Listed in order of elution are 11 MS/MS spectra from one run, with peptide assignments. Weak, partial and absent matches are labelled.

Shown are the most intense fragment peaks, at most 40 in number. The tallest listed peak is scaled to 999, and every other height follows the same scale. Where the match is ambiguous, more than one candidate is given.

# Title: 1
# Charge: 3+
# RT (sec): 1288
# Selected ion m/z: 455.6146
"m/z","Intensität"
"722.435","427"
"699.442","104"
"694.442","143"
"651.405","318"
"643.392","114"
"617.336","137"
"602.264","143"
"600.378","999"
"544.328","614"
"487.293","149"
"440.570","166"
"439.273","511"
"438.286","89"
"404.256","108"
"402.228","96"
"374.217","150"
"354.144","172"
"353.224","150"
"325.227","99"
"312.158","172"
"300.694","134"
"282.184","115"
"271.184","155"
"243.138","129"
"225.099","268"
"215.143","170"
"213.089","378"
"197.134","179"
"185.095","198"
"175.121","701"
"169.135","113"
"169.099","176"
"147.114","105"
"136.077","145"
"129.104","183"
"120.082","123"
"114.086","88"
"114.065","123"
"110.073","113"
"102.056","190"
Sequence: RPVVAAGAVGLAQR
Posterior probability: 99%
Fragment assignments:
175.121 → y1
353.224 → b3
374.217 → y3
487.293 → y4
544.328 → y5
643.392 → y6
651.405 → b7
694.442 → a8
722.435 → b8

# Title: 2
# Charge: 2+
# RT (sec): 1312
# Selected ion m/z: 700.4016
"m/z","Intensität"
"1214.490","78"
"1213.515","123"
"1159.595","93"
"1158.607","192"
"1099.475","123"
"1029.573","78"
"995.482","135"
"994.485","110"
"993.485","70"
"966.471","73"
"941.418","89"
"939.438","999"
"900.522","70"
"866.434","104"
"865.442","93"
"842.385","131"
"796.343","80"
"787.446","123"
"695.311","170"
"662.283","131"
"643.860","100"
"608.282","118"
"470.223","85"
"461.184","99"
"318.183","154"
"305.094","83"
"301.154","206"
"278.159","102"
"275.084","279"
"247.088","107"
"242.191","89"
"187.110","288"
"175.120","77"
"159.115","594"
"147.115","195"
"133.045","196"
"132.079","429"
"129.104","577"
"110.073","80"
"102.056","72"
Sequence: LKEEIGNVQLEK
Posterior probability: 90%
Fragment assignments:
102.056 → Imm-E
129.104 → y1-H2O
147.115 → y1
242.191 → b2
643.860 → y11^2
787.446 → y7
900.522 → y8
1029.573 → y9
1158.607 → y10

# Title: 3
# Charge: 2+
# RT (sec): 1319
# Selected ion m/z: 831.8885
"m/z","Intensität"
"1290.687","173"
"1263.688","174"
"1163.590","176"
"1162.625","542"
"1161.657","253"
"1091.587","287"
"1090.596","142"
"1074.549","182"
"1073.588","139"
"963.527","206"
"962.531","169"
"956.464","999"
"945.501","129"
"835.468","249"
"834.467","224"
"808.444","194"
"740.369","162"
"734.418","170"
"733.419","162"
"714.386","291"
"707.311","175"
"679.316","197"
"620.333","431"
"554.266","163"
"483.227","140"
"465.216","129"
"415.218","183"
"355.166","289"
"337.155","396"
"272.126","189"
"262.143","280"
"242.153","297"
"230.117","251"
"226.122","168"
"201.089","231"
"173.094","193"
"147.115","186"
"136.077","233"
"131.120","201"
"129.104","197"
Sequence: not identified

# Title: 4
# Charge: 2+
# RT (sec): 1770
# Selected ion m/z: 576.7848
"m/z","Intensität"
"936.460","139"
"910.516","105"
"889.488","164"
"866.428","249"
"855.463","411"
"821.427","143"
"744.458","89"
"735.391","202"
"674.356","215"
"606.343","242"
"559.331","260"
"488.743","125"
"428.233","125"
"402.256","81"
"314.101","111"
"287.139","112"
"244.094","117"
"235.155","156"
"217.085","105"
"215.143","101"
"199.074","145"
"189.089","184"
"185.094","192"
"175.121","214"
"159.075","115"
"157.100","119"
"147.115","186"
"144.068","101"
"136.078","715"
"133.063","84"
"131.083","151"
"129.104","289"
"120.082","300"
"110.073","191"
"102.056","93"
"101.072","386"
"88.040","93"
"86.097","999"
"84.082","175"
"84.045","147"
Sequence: SAQMEGFLNR
Posterior probability: 99%
Fragment assignments:
84.045 → Imm-E-H2O
86.097 → Imm-L/I
101.072 → Imm-Q
102.056 → Imm-E
120.082 → Imm-F
131.083 → a2
175.121 → y1
287.139 → b3
488.743 → y8-H2O^2
606.343 → y5
735.391 → y6
866.428 → y7

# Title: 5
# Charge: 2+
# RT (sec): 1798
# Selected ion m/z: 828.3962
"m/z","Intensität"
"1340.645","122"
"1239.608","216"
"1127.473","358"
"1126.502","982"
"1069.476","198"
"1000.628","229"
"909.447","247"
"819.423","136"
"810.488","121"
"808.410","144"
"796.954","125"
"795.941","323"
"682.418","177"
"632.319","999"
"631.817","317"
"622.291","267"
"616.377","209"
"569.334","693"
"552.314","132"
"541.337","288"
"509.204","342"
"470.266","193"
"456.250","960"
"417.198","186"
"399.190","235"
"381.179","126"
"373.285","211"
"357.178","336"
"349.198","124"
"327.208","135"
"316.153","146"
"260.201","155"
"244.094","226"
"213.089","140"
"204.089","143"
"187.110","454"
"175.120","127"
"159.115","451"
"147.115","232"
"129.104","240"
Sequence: SVETLGC(cam)TSVIC(cam)SDK
Posterior probability: 99%
Fragment assignments:
129.104 → y1-H2O
147.115 → y1
159.115 → a2
187.110 → b2
316.153 → b3
399.190 → b4-H2O
417.198 → b4
509.204 → y4
622.291 → y5
808.410 → y7
909.447 → y8
1069.476 → y9
1126.502 → y10
1239.608 → y11
1340.645 → y12

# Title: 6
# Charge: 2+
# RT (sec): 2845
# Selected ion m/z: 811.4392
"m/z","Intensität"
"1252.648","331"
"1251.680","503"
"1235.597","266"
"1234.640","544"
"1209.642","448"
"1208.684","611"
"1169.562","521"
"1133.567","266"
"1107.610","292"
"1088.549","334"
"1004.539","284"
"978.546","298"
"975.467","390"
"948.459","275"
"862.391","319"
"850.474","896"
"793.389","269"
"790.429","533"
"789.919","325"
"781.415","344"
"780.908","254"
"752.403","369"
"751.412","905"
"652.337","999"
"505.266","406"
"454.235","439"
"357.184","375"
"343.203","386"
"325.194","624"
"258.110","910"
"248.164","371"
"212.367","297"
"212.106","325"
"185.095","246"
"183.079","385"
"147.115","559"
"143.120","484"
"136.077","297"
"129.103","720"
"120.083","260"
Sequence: unassigned

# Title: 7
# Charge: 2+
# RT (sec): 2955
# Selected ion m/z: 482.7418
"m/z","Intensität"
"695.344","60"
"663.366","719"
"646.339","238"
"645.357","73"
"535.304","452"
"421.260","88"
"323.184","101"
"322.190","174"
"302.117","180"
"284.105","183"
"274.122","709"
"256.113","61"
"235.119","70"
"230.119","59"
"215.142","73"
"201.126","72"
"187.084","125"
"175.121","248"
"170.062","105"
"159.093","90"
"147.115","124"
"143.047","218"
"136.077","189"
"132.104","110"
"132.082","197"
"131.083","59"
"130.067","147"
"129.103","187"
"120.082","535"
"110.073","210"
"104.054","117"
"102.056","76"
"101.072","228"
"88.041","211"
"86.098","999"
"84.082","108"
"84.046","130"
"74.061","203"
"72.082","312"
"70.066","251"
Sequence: DWQNVFR
Posterior probability: 99%
Fragment assignments:
72.082 → Imm-V
84.046 → Imm-Q-NH3
88.041 → a1
101.072 → Imm-Q
120.082 → Imm-F
159.093 → Imm-W
175.121 → y1
274.122 → a2
284.105 → b2-H2O
302.117 → b2
322.190 → y2
421.260 → y3
535.304 → y4
646.339 → y5-NH3
663.366 → y5

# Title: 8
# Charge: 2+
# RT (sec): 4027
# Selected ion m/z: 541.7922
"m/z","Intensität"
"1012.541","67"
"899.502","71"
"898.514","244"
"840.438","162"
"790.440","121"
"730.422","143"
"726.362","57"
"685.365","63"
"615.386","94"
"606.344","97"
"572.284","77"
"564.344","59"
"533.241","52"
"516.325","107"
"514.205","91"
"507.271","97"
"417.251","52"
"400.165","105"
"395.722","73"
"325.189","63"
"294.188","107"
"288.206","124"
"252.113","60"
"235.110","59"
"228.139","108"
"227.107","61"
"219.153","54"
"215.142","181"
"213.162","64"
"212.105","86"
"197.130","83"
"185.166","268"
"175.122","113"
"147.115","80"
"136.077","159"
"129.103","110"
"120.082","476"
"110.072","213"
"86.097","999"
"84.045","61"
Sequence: EISFVNFAR
Posterior probability: 65%
Fragment assignments:
84.045 → Imm-E-H2O
86.097 → Imm-L/I
120.082 → Imm-F
175.122 → y1
215.142 → a2
507.271 → y4
606.344 → y5
840.438 → y7

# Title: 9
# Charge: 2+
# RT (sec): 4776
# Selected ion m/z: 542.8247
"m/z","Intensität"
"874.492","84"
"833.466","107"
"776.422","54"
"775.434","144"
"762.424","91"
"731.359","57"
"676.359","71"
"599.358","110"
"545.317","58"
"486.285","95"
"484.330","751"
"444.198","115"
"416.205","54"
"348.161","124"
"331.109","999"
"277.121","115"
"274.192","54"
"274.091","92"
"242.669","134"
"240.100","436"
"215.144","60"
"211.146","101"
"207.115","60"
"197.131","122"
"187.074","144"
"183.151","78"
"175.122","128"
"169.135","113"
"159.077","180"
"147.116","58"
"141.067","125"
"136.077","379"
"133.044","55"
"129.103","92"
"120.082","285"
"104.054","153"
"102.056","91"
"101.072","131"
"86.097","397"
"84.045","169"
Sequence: LPVVMGPLMK
Posterior probability: 90%
Fragment assignments:
86.097 → Imm-L/I
104.054 → Imm-M
129.103 → y1-H2O
147.116 → y1
183.151 → a2
211.146 → b2
486.285 → y9^2
545.317 → y5
676.359 → y6
775.434 → y7
874.492 → y8

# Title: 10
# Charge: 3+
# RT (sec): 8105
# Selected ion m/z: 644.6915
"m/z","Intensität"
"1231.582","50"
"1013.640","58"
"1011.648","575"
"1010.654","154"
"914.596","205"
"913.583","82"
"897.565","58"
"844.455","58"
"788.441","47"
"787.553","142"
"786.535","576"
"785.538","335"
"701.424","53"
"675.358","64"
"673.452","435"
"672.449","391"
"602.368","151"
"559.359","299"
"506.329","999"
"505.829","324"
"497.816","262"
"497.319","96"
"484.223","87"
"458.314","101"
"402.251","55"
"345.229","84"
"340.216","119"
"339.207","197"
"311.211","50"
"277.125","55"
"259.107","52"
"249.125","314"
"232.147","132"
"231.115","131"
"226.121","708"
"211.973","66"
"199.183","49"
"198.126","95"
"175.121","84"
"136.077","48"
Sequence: no peptide assigned

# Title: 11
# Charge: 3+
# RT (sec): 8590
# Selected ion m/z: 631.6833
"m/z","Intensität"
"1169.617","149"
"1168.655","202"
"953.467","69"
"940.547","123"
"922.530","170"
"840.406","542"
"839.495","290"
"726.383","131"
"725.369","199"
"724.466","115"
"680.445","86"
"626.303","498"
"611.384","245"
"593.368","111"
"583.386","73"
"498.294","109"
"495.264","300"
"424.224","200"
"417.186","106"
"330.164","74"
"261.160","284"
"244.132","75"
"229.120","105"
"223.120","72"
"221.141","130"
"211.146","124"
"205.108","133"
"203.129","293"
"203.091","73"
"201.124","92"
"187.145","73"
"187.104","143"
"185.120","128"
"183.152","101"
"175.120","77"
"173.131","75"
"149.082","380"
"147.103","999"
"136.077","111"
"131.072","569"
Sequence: LPLSSILDTLDVMAYNK
Posterior probability: 99%
Fragment assignments:
136.077 → Imm-Y
173.131 → internal-LS-CO
183.152 → a2
201.124 → internal-LS
211.146 → b2
229.120 → internal-LD
244.132 → y2-NH3
261.160 → y2
417.186 → internal-DVMA
424.224 → y3
495.264 → y4
498.294 → b5
583.386 → a6
593.368 → b6-H2O
611.384 → b6
626.303 → y5
724.466 → b7
725.369 → y6
839.495 → b8
840.406 → y7
922.530 → b9-H2O
940.547 → b9
1168.655 → b11

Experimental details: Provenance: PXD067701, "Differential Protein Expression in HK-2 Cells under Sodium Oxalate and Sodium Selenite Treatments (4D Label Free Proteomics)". This sample is of Homo sapiens origin. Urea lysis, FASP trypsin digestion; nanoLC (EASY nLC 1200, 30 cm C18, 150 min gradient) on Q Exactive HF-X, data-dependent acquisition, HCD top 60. Sample details: strain: HK-2; material: cells; treatment: sodium oxalate. Protein digestion was performed with trypsin. Peptide fragmentation: HCD.